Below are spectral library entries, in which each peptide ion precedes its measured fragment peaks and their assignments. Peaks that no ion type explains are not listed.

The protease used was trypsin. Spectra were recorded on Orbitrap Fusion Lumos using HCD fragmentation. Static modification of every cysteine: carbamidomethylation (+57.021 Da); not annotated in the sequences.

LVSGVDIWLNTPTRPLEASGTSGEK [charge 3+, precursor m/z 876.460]
(1257.648,4) y24^2
(1208.114,100) y23^2
(1199.109,5) y23-H2O^2
(1164.597,18) y22^2
(1136.084,10) y21^2
(1086.553,64) y20^2
(1078.047,4) y20-NH3^2
(1075.529,4) y11
(1029.039,24) y19^2
(972.497,69) y18^2
(963.988,5) y18-NH3^2
(879.457,33) y17^2
(822.915,27) y16^2
(766.395,8) y15^2 isotope
(765.894,8) y15^2
(736.350,4) y8
(715.370,16) y14^2
(571.310,8) b6
(553.300,3) b6-H2O
(456.283,8) b5
(428.289,9) a5
(420.211,3) y4
(359.157,17) internal SGVD
(357.215,17) b4
(343.199,3) internal VSGV
(339.204,6) b4-H2O
(300.193,8) b3
(244.130,8) internal VSG
(213.160,37) b2
(185.165,94) a2
(159.092,3) imm W
(147.113,4) y1
(129.103,5) y1-H2O
Certainty: 0.99

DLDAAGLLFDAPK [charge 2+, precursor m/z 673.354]
(1117.590,12) y11
(1002.563,9) y10
(931.526,17) y9
(860.489,35) y8
(843.469,10) y8-NH3
(690.384,16) y6
(577.300,12) y5
(430.231,8) y4
(415.184,9) b4
(355.235,14) internal AGLL
(344.147,36) b3
(315.204,13) y3
(258.109,8) internal DAA
(244.166,27) y2
(242.151,19) internal AGL
(229.119,35) b2
(227.176,22) internal LL
(226.156,8) y2-H2O
(201.124,100) a2
(199.181,37) internal LL-CO
(187.072,8) internal DA
(171.113,8) internal GL
(159.077,10) internal DA-CO
(147.113,23) y1
(143.118,15) internal GL-CO
(130.087,14) y1-NH3
(129.103,62) y1-H2O
(120.081,63) imm F
Certainty: 0.99